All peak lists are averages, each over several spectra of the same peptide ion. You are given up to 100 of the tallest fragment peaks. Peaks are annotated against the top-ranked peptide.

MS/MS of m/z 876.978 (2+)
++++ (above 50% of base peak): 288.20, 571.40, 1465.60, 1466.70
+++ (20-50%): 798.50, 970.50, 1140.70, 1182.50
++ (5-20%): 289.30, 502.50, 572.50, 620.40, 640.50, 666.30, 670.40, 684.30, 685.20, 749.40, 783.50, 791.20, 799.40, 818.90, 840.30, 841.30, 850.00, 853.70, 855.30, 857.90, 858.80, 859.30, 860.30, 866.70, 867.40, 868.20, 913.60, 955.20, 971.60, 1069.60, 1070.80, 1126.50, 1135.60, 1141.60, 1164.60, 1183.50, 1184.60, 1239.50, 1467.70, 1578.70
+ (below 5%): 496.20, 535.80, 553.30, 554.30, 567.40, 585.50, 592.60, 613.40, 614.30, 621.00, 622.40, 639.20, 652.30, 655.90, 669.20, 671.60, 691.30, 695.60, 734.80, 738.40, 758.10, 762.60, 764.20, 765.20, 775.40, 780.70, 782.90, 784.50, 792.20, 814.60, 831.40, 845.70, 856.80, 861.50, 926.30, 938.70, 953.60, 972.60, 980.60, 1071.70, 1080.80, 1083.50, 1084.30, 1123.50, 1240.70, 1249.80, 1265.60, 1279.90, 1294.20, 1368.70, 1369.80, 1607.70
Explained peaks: 288.20 is y2, 496.20 is b5-H2O, 553.30 is y5-H2O, 571.40 is y5, 572.50 is y5+i, 613.40 is b6, 620.40 is y12^2, 652.30 is y6-H2O, 666.30 is b7-H2O, 670.40 is y6, 671.60 is y6+i, 684.30 is b7, 685.20 is b7+i, 783.50 is b8, 784.50 is b8+i, 791.20 is y15^2, 798.50 is y7, 799.40 is y7+i, 840.30 is b9, 841.30 is b9+i, 868.20 is precursor-H2O^2, 913.60 is y8, 953.60 is y9-NH3, 970.50 is y9, 971.60 is y9+i, 1069.60 is y10, 1083.50 is b11, 1084.30 is b11+i, 1140.70 is y11, 1141.60 is y11+i, 1164.60 is b12-H2O, 1182.50 is b12, 1183.50 is b12+i, 1368.70 is y13, 1369.80 is y13+i, 1465.60 is b15, 1466.70 is b15+i, 1578.70 is b16
Candidate peptides:
* GDIVEVAVGDKVPADLR: 50%
* GDIVEVAVGDKVPADIR: 50%
I/L variants: identical fragment masses.

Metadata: This one is from Rattus norvegicus. The data were collected using CID fragmentation. Low-resolution MS/MS; allow 0.5 m/z on fragment masses.